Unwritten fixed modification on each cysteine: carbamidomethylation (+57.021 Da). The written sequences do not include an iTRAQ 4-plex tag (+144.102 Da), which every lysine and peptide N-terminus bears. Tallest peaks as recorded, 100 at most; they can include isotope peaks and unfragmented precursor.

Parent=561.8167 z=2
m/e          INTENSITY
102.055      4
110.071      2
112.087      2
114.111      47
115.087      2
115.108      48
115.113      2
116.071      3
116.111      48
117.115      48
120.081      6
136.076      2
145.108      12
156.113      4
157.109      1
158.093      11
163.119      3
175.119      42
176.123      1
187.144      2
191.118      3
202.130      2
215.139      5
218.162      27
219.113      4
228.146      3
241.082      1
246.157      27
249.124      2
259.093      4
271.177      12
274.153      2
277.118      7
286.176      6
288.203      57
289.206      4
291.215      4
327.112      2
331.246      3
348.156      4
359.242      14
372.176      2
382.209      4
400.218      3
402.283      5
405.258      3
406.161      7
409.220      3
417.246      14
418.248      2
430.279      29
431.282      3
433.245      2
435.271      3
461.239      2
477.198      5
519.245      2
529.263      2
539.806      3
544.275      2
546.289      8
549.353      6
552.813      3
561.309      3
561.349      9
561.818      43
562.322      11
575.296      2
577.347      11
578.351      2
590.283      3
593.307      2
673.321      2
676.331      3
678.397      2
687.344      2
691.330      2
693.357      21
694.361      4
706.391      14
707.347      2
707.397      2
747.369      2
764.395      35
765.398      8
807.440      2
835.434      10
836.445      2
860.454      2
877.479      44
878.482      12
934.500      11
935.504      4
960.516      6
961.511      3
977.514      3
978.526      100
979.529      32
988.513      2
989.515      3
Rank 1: TLAFEELR (confidence 0.99)
PTMs: only the fixed ones; Calculated mass: 1121.6203 Da; Mass error: -1.3 ppm; Backbone bonds with an ion: 7 of 7; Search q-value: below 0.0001; Protein match: Eukaryotic translation initiation factor 4 gamma 1 (Eif4g1, Q6NZJ6); Position in protein: 1437-1444; Protein's organism: Mus musculus; Precursor neutral mass: 1121.619 Da; Residues the ladder does not order: none
Peak labels: 288.203 (y2), 116.111 (reporter ion), 115.108 (reporter ion), 117.115 (reporter ion), 114.111 (reporter ion), 877.479 (y7), 561.818 (p^2), 175.119 (y1), 764.395 (y6), 430.279 (b3), 246.157 (b1), 218.162 (a1), 693.357 (y5), 706.391 (b5), 417.246 (y3), 359.242 (b2), 145.108 (whole tag), 878.482 (y7+i), 271.177 (y2-17), 562.322 (p^2+i), 158.093 (y1-17), 577.347 (b4), 835.434 (b6), 765.398 (y6+i), 546.289 (y4), 406.161 (int FEE), 277.118 (int FE), 120.081 (imm F), 549.353 (a4), 477.198 (int AFEE), 402.283 (a3), 259.093 (int EE), 219.113 (int AF), 694.361 (y5+i), 289.206 (y2+i), 102.055 (imm E), 348.156 (int AFE), 331.246 (a2), 676.331 (y5-17), 191.118 (int AF-28), 431.282 (b3+i), 400.218 (y3-17), 552.813 (p-18^2), 529.263 (y4-17), 115.113 (reporter ion), 678.397 (a5), 112.087 (imm R-17), 747.369 (y6-17), 578.351 (b4+i), 860.454 (y7-17), 836.445 (b6+i), 418.248 (y3+i), 372.176 (int EEL), 707.397 (b5+i), 461.239 (int LAFE), 249.124 (int FE-28), 807.440 (a6), 519.245 (int FEEL), 176.123 (y1+i), 157.109 (y1-18), 241.082 (int EE-18)

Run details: The sample was taken from Mus musculus. Experimental condition: material: sperm; itraq mix: Cmtm4 knockout and wild type. The enzyme used for digestion was trypsin. Mass spectrometer: Q Exactive.